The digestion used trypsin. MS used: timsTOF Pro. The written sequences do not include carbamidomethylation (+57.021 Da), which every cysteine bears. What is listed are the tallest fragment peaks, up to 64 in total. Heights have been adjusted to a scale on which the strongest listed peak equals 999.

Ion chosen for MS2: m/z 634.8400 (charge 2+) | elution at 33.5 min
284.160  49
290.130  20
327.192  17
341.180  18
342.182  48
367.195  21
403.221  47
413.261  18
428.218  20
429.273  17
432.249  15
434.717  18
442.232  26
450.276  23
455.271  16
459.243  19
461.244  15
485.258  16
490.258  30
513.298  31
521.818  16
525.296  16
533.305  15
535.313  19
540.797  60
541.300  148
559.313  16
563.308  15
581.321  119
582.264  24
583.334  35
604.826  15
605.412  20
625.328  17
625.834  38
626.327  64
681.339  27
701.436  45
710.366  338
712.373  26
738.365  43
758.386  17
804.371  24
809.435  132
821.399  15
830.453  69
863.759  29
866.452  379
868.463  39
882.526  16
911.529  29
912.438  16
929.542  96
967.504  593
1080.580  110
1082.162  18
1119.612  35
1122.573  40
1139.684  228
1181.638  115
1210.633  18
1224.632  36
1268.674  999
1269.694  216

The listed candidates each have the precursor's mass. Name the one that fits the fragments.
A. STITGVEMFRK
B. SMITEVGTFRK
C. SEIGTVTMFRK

Final answer: A, STITGVEMFRK.

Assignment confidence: very high
Ions assigned: {"b(3)-18": 284.160, "b(4)": 403.221, "b(5)-18": 442.232, "y(3)": 450.276, "y(9)^2": 540.797, "b(6)-18": 541.300, "b(6)": 559.313, "y(4)": 581.321, "parent-18^2": 625.834, "parent-17^2": 626.327, "y(5)": 710.366, "y(6)": 809.435, "y(7)": 866.452, "y(8)": 967.504, "y(9)": 1080.580, "b(10)": 1122.573, "y(10)": 1181.638, "parent": 1268.674}